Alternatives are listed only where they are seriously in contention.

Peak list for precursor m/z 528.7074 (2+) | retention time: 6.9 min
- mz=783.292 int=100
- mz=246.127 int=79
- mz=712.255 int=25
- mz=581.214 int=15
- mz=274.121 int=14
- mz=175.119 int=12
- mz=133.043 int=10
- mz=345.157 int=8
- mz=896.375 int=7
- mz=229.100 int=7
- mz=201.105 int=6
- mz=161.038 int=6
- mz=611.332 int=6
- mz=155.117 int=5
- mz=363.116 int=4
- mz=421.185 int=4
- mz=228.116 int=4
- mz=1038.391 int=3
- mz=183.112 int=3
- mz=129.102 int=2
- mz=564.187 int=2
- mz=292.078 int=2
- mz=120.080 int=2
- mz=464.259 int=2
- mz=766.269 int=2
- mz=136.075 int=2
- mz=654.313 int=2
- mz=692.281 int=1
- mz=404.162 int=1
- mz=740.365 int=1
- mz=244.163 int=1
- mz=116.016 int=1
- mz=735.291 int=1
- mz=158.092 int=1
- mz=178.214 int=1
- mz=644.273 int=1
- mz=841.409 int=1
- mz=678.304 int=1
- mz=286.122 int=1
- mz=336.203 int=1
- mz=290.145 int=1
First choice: C[+57.0215]IAMC[+57.0215]MDR [99%]
Modifications: carbamidomethylation on C1 and carbamidomethylation on C5
Backbone bonds with an ion: 7 of 7
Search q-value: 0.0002
Measured neutral mass: 1055.400 Da
Peak assignments:
- mz=783.292 int=100 (y6)
- mz=246.127 int=79 (a2)
- mz=712.255 int=25 (y5)
- mz=581.214 int=15 (y4)
- mz=274.121 int=14 (b2)
- mz=175.119 int=12 (y1)
- mz=133.043 int=10 (a1)
- mz=345.157 int=8 (b3)
- mz=896.375 int=7 (y7)
- mz=229.100 int=7 (n/a)
- mz=201.105 int=6 (n/a)
- mz=161.038 int=6 (n/a)
- mz=611.332 int=6 (n/a)
- mz=155.117 int=5 (n/a)
- mz=363.116 int=4 (AMC[+57.0215] internal)
- mz=421.185 int=4 (y3)
- mz=228.116 int=4 (n/a)
- mz=1038.391 int=3 (n/a)
- mz=183.112 int=3 (n/a)
- mz=129.102 int=2 (n/a)
- mz=564.187 int=2 (y4-NH3)
- mz=292.078 int=2 (MC[+57.0215] internal)
- mz=120.080 int=2 (n/a)
- mz=464.259 int=2 (n/a)
- mz=766.269 int=2 (y6-NH3)
- mz=136.075 int=2 (n/a)
- mz=654.313 int=2 (n/a)
- mz=692.281 int=1 (n/a)
- mz=404.162 int=1 (y3-NH3)
- mz=740.365 int=1 (n/a)
- mz=244.163 int=1 (n/a)
- mz=116.016 int=1 (n/a)
- mz=735.291 int=1 (n/a)
- mz=158.092 int=1 (y1-NH3)
- mz=178.214 int=1 (n/a)
- mz=644.273 int=1 (n/a)
- mz=841.409 int=1 (n/a)
- mz=678.304 int=1 (n/a)
- mz=286.122 int=1 (n/a)
- mz=336.203 int=1 (n/a)
- mz=290.145 int=1 (y2)

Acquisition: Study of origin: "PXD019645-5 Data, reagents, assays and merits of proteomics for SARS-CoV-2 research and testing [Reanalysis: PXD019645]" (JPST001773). Protease: trypsin. Instrument of acquisition: Orbitrap Fusion Lumos.